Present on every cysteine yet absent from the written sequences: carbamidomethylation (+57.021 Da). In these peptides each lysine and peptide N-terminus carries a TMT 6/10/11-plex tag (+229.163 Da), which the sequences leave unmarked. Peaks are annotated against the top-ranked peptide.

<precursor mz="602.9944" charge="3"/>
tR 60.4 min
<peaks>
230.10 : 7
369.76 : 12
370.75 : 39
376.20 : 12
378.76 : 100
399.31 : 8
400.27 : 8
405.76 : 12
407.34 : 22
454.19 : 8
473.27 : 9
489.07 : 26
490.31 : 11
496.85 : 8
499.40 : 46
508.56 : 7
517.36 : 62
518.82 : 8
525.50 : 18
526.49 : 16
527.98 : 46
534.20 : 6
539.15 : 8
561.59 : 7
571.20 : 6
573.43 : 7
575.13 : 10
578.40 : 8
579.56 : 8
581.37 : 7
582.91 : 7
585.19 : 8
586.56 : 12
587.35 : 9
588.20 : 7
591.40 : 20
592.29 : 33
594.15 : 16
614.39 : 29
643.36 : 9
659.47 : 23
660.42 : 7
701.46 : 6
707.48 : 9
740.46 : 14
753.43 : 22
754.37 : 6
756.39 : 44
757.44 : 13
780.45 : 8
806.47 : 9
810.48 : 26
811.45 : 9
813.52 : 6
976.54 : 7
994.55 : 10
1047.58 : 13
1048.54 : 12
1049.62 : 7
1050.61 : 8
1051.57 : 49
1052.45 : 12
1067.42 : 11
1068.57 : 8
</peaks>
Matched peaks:
y1 376.20
y5 2+ 378.76
b7 2+ 405.76
y6 2+ 407.34
y2 or b9-H2O 2+ 489.07
y8 2+ 499.40
b10-H2O 2+ 517.36
y9 2+ 527.98
b11 2+ 575.13
y10-H2O 2+ 582.91
y10 2+ 592.29
y4 659.47
y4 M+1 660.42
b14-H2O 2+ 707.48
b6 753.43
b6 M+1 754.37
y5 756.39
y5 M+1 757.44
b7 810.48
b7 M+1 811.45
y6 813.52
b9-H2O 976.54
b9 994.55
b10 1051.57
b10 M+1 1052.45
Candidates, best first:
1. GPSGPQGPSGPP(+15.99)GP(+15.99)K - 0.40
2. GPSGPQGPSGP(+15.99)P(+15.99)GPK - 0.25
3. GPSGPQGPSGP(+15.99)PGP(+15.99)K - 0.05
Measured neutral mass: 1805.961 Da

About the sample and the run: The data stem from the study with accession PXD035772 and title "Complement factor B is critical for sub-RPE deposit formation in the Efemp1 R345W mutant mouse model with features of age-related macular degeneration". Taxon: Mus musculus. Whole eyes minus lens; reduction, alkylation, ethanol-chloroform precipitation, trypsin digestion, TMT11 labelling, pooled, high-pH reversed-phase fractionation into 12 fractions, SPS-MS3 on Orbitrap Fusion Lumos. Protein cleavage by trypsin. Acquisition: CID on Orbitrap Fusion Lumos. Fragments were measured at unit resolution, so match them within 0.5 m/z.